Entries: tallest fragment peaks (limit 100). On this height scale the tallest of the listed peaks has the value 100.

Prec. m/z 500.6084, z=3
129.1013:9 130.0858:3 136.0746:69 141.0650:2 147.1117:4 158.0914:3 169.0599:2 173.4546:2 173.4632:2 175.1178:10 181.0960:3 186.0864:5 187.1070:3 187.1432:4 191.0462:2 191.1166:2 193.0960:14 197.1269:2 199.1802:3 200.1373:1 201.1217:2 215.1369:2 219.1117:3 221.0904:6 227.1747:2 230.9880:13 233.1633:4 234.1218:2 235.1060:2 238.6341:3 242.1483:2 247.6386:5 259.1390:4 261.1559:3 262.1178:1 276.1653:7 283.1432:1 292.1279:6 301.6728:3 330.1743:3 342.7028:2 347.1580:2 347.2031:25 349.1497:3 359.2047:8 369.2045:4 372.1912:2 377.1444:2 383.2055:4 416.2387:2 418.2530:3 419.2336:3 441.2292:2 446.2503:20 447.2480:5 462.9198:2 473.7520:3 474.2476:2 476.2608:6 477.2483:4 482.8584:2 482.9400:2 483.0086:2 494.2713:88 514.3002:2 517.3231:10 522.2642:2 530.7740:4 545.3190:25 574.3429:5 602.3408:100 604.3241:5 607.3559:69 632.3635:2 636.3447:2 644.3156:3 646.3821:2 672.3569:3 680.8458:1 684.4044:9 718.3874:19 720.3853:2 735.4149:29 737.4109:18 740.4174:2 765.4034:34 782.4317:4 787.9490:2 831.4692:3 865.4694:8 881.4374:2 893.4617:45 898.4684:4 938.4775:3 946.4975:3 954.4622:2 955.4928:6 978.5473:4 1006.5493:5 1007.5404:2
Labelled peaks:
| m/z | ion |
|---|---|
| 136.0746 | imm Y |
| 158.0914 | y(1)-NH3 |
| 175.1178 | y(1) |
| 191.1166 | FA-CO internal |
| 193.0960 | GY-CO internal |
| 219.1117 | FA internal |
| 221.0904 | GY internal |
| 238.6341 | y(4)-H2O++ |
| 242.1483 | QI internal |
| 247.6386 | y(4)++ |
| 259.1390 | y(2)-NH3 |
| 276.1653 | y(2) |
| 292.1279 | YQ internal |
| 301.6728 | b(6)++ |
| 330.1743 | y(3)-NH3 |
| 347.2031 | y(3) |
| 349.1497 | GYQ internal |
| 359.2047 | y(6)-H2O++ |
| 383.2055 | b(7)++ |
| 418.2530 | a(4) |
| 441.2292 | y(7)-NH3++ |
| 446.2503 | b(4) |
| 476.2608 | y(4)-H2O |
| 477.2483 | y(4)-NH3 |
| 494.2713 | y(4) |
| 517.3231 | a(5) |
| 545.3190 | b(5) |
| 574.3429 | a(6) |
| 602.3408 | b(6) |
| 607.3559 | y(5) |
| 672.3569 | y(12)++ |
| 718.3874 | y(6)-NH3 |
| 735.4149 | y(6) |
| 737.4109 | a(7) |
| 765.4034 | b(7) |
| 865.4694 | a(8) |
| 893.4617 | b(8) |
| 898.4684 | y(7) |
| 938.4775 | y(8)-NH3 |
| 955.4928 | y(8) |
| 978.5473 | a(9) |
| 1006.5493 | b(9) |
Proposed peptide: RFAAVGYQIFATR - 0.99
Mods: none | Elemental formula: C70H106N20O17 | Share of listed intensity explained: 80% | Observed mass: 1498.803 Da | Order not fixed by the main ion series: F2-A4

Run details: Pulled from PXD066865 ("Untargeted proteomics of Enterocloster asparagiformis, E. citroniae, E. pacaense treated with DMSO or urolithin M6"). Sample conditions: material: cell lysate; treatment: vehicle (DMSO); time: 4 h. Enzyme used for proteolysis: trypsin. Recorded on Orbitrap Fusion.